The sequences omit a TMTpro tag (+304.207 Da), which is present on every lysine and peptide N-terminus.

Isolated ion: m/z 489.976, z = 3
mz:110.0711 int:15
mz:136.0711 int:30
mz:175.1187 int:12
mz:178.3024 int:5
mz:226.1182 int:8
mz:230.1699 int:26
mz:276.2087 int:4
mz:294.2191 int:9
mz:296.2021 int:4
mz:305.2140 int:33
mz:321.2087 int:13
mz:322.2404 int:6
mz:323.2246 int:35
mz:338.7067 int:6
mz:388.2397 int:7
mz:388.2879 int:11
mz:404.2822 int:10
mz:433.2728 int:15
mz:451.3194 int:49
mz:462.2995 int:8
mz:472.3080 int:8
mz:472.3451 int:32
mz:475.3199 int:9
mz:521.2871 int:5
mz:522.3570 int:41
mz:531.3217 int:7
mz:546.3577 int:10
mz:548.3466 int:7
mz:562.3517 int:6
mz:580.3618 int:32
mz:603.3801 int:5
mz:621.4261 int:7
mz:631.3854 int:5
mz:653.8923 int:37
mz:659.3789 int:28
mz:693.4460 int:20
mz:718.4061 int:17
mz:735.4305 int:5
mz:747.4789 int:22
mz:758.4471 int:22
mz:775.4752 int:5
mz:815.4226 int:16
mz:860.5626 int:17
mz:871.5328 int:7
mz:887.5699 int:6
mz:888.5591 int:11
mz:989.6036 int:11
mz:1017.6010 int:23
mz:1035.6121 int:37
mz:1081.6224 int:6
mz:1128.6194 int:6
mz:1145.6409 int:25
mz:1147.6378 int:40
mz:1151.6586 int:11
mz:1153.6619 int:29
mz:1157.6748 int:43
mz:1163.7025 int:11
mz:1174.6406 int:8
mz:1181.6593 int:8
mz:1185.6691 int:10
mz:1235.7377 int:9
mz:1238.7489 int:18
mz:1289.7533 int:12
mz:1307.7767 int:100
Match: RSQVIEK (99%)
PTMs: only the fixed ones; Bond coverage: 5 of 6; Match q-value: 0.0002; Measured neutral mass: 1466.906 Da; Stretches of unproven order: R1-S2
Peak identities: y1 at 451.32, y2 at 580.36, y3 at 693.45, b2 at 548.35, b3^2 at 338.71, b4 at 775.48, b4^2 at 388.24, b5 at 888.56, b6 at 1017.60, y2-18 at 562.35, y6-18 at 989.60, b2-17 at 531.32, b3-17 at 659.38, b4-17 at 758.45, b5-17 at 871.53, a4 at 747.48, a5 at 860.56, whole tag at 305.21

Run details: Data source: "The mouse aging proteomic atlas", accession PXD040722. The sample was prepared from Mus musculus. For digestion, trypsin was used. Acquisition was done on Orbitrap Fusion Lumos.